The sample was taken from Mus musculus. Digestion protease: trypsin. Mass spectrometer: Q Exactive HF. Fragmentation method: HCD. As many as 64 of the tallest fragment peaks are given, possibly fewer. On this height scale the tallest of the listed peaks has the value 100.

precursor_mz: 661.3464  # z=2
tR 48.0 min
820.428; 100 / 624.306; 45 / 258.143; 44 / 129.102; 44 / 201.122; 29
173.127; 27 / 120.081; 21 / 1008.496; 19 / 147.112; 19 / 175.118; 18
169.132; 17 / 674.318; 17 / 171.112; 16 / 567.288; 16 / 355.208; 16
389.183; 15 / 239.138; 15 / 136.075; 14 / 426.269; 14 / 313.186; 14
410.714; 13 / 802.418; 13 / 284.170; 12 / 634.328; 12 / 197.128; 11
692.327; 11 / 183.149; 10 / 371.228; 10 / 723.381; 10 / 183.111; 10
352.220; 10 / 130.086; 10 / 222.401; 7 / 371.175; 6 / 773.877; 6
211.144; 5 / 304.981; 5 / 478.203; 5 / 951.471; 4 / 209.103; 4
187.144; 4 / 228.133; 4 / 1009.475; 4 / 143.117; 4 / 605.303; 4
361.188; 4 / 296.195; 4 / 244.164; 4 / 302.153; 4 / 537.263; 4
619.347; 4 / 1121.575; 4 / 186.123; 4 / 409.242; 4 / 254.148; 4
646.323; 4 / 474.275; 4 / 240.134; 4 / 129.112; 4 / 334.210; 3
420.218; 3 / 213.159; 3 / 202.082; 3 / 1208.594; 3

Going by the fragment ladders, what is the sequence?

Charge 2+ and m/z 661.3464 put the neutral mass of the precursor at 1320.678 Da.

y ladder, read from the C-terminal end, beginning with water plus a proton (19.018):
y1 147.112: +128.094 = K
y2 284.170: +137.058 = H
y3 355.208: +71.038 = A
y5 567.288: +212.080 = maybe D + P; order not shown
y6 624.306: +57.018 = G
y7 723.381: +99.075 = V
y8 820.428: +97.047 = P
y9 951.471: +131.043 = M
y10 1008.496: +57.025 = G
y11 1121.575: +113.079 = L/I
y12 1208.594: +87.019 = S
Remainder from the last y ion to MH+: 113.09 = L/I

b ladder from the N-terminus, baseline proton = 1.007:
b2 201.122: +200.115 = maybe L/I + S, or T + V; order not shown
b4 371.228: +170.106 = maybe A + V, or G + L/I; order not shown

Putting the steps together: LSLGMPVG[gap 212.080]AHK. This is not a full sequence. Leu and Ile weigh the same, so both are written L.

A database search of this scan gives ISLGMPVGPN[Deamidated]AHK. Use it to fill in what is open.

212.080: PN[Deamidated], 212.080 by calculation
The peptide's calculated mass is 1320.686 Da.

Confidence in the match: 98%
Ion assignments: {"129.10": "y1-H2O", "130.09": "y1-NH3", "143.12": "int. LG-CO", "147.11": "y1", "169.13": "int. PV-CO", "171.11": "int. LG", "173.13": "a2", "183.11": "b2-H2O", "197.13": "int. PV", "201.12": "b2", "209.10": "int. AH", "240.13": "int. SLG-H2O", "254.15": "int. PVG", "258.14": "int. SLG", "284.17": "y2", "296.20": "b3-H2O", "302.15": "int. LGM", "355.21": "y3", "371.23": "b4", "389.18": "int. SLGM", "410.71": "y8++", "537.26": "int. PVGPN[Deamidated]A", "567.29": "y5", "624.31": "y6", "723.38": "y7", "820.43": "y8", "951.47": "y9", "1008.50": "y10", "1121.58": "y11", "1208.59": "y12"}